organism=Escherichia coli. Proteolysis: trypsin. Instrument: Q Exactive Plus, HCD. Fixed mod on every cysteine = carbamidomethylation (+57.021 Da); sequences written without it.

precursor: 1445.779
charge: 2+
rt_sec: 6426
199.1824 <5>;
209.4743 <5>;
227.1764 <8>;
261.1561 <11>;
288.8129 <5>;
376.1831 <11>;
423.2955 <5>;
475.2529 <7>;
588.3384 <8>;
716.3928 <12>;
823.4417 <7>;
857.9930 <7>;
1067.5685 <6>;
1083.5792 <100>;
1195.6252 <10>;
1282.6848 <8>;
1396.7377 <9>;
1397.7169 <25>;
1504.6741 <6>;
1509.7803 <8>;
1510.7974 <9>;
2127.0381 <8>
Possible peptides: {"LLLTNPLGSTELELNAQPGNVQLVDNK": "90%"}
PTMs: none
Theoretical neutral mass: 2889.5448 Da
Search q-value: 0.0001
Taxon: Escherichia coli
Precursor neutral mass: 2889.543 Da
Assigned peaks: 199.1824 -> a2, 227.1764 -> b2, 261.1561 -> y2, 376.1831 -> y3, 423.2955 -> b4-H2O, 475.2529 -> y4, 588.3384 -> y5, 716.3928 -> y6, 1083.5792 -> y10, 1282.6848 -> y12, 1396.7377 -> y13, 1509.7803 -> y14